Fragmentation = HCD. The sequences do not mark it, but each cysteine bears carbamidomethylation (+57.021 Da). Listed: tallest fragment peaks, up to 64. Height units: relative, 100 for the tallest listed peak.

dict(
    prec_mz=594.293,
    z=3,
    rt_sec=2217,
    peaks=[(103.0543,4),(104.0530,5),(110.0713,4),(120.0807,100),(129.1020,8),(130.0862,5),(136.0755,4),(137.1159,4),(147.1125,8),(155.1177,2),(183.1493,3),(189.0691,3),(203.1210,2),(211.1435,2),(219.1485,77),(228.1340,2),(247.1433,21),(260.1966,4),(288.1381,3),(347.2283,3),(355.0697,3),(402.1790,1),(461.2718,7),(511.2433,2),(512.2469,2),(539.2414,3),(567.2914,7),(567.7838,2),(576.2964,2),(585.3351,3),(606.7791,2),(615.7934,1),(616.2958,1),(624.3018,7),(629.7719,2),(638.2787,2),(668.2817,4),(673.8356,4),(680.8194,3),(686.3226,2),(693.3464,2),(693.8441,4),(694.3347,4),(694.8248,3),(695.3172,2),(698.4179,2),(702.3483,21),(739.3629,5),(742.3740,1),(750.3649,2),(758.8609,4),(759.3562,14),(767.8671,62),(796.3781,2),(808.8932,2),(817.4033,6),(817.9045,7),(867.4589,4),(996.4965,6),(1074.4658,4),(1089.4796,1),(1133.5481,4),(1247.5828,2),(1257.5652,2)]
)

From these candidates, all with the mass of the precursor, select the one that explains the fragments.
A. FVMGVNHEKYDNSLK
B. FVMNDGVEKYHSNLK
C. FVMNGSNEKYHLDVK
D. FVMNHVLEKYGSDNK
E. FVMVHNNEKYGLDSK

A, namely FVMGVNHEKYDNSLK. Matched b and y ions stand at 16 for A, 7 for B, 5 for C, 5 for D and 5 for E.

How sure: very high
Annotation: imm. M at 104.05; imm. H at 110.07; imm. F at 120.08; y1-H2O at 129.10; y1-NH3 at 130.09; imm. Y at 136.08; y1 at 147.11; int(MG) at 189.07; a2 at 219.15; b2 at 247.14; y2 at 260.20; int(VMG) at 288.14; y3 at 347.23; int(MGVN) at 402.18; y4 at 461.27; y13³⁺ at 512.25; y5 at 576.30; y10-NH3²⁺ at 615.79; y10-NH3²⁺ iso1 at 616.30; y10²⁺ at 624.30; y11²⁺ at 673.84; y12-H2O²⁺ at 693.35; y12-NH3²⁺ at 693.84; y12²⁺ at 702.35; y6 at 739.36; y13-H2O²⁺ at 758.86; y13-NH3²⁺ at 759.36; y13²⁺ at 767.87; y14²⁺ at 817.40; y14²⁺ iso1 at 817.90; y7 at 867.46; y8 at 996.50; y9 at 1133.55; y10 at 1247.58